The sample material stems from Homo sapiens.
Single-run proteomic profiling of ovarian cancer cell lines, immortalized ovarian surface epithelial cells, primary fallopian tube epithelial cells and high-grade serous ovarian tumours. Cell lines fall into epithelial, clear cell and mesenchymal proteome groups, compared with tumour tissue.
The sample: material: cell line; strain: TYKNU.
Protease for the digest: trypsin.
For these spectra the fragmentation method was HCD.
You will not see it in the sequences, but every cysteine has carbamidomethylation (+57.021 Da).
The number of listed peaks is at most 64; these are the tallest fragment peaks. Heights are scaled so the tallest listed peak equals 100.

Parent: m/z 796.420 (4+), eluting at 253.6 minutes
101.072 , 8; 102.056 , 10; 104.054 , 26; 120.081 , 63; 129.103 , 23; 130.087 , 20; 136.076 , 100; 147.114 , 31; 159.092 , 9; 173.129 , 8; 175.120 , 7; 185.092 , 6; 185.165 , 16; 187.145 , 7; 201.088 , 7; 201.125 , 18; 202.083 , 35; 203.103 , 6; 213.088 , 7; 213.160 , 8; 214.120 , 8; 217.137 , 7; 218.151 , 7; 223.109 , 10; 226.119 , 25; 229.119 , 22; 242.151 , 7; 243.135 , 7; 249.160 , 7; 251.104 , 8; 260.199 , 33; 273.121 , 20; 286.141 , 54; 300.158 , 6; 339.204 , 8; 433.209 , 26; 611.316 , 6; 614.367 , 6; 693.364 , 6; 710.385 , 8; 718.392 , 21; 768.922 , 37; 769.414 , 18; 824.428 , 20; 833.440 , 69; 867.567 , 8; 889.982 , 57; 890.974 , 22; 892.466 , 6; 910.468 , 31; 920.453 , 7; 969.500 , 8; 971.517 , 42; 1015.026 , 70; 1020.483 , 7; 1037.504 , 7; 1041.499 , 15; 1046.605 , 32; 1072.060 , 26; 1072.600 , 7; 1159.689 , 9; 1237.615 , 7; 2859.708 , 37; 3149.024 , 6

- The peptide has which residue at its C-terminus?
  It is lysine (K).

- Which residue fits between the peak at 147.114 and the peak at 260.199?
  Delta = 113.085; match: leucine or isoleucine (L/I) (residue mass 113.084).

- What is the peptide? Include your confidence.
  SNAPQIVAEMLSYLETADYSIREEIVLK
Confidence: 99%
Not ruled out: none in contention

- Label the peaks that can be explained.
  147.114 y1 | 260.199 y2 | 718.392 y12^2 | 768.922 y13^2 | 833.440 y14^2 | 889.982 y15^2 | 971.517 y16^2 | 1015.026 y17^2 | 202.083 b2 | 273.121 b3 | 611.316 b6 | 710.385 b7 | 910.468 b9 | 1041.499 b10 | 129.103 y1-H2O | 130.087 y1-NH3 | 824.428 y14-H2O^2 | 693.364 b7-NH3 | 892.466 b9-H2O | 173.129 LS-CO internal | 185.165 IV-CO internal | 201.088 AE internal | 201.125 LS internal | 213.160 IV internal | 223.109 SY-CO internal | 226.119 PQ internal | 242.151 QI internal | 243.135 LE internal | 251.104 SY internal | 300.158 VAE internal | 339.204 PQI internal | 101.072 imm Q | 102.056 imm E | 104.054 imm M | 136.076 imm Y